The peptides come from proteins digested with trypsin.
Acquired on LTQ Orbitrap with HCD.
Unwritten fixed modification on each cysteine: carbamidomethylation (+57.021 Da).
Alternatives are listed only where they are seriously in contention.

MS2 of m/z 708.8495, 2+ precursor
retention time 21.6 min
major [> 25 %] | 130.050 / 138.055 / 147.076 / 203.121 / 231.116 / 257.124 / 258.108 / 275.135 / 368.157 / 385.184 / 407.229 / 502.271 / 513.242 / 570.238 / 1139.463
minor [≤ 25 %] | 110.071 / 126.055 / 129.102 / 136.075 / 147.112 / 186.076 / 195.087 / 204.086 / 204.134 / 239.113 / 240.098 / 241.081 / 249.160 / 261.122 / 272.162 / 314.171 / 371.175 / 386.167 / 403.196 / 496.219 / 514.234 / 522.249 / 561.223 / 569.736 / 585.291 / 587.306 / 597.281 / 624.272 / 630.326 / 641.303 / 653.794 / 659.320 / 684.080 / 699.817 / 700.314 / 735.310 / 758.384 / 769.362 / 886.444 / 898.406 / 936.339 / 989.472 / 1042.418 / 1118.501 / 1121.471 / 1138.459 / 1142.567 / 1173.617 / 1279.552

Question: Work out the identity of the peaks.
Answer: 147.076 -> y1 +Q | 275.135 -> y2 +Q | 403.196 -> y3 +Q | 659.320 -> y5 +QQ | 231.116 -> b2 +MV | 502.271 -> b5 +SAL | 630.326 -> b6 +Q | 758.384 -> b7 +Q | 886.444 -> b8 +Q | 1142.567 -> b10 +QQ | 130.050 -> y1-NH3 | 257.124 -> y2-H2O | 258.108 -> y2-NH3 | 385.184 -> y3-H2O | 386.167 -> y3-NH3 | 513.242 -> y4-H2O | 514.234 -> y4-NH3 | 898.406 -> y7-NH3 | 371.175 -> b4-H2O | 203.121 -> a2 | 272.162 -> int(SAL)

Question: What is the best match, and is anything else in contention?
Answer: MVSALQQQQQQQ
Probability correct: 0.99

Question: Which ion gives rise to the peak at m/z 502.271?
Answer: Peak at m/z 502.271, assigned b5: the first 5 residues (MVSAL), charge 1+.

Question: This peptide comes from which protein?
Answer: Trinucleotide repeat-containing gene 6B protein (TNRC6B, Q9UPQ9), residues 1316 to 1327.

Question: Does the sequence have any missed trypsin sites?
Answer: No missed sites.

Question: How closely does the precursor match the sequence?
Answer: Calculation gives m/z 708.8486, hence an error of +1.2 ppm.